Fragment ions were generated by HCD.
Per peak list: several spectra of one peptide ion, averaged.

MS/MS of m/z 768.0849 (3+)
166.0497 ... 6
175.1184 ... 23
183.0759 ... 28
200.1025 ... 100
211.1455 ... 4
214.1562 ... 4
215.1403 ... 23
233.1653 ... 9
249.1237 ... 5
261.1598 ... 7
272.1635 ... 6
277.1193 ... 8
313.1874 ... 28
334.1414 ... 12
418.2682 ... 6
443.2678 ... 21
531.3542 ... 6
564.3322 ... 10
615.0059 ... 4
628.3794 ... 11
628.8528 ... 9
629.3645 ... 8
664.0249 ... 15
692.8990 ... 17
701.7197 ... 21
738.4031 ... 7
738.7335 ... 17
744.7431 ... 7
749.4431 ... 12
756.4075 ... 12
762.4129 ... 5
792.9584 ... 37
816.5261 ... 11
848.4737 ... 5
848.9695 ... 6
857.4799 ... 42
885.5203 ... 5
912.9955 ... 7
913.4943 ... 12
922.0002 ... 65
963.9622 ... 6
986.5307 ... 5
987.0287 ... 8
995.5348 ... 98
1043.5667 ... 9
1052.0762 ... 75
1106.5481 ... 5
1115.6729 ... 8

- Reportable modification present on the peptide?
  Nope.

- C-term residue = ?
  R (arginine).

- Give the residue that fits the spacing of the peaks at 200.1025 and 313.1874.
  The gap equals 113.0849 and corresponds to leucine or isoleucine (L/I), which has a residue mass of 113.0841.

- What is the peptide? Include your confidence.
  {"AQLFEESLKEIETRPGSIVR": "99%"}

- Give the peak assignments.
  175.1184 y1
183.0759 b2-17
200.1025 b2
233.1653 LF-28 internal
249.1237 FE-28 internal
261.1598 LF internal
277.1193 FE internal
313.1874 b3
443.2678 y8(2+)
564.3322 y10(2+)
628.3794 y6
628.8528 y11(2+)
629.3645 y11(2+) iso1
664.0249 y17(3+)
692.8990 y12(2+)
701.7197 y18(3+)
749.4431 y13(2+)
762.4129 prec-17(3+)
792.9584 y14(2+)
848.4737 y15-18(2+)
848.9695 y15-17(2+)
857.4799 y15(2+)
885.5203 y8
912.9955 y16-18(2+)
913.4943 y16-17(2+)
922.0002 y16(2+)
986.5307 y17-18(2+)
987.0287 y17-17(2+)
995.5348 y17(2+)
1043.5667 y18-17(2+)
1052.0762 y18(2+)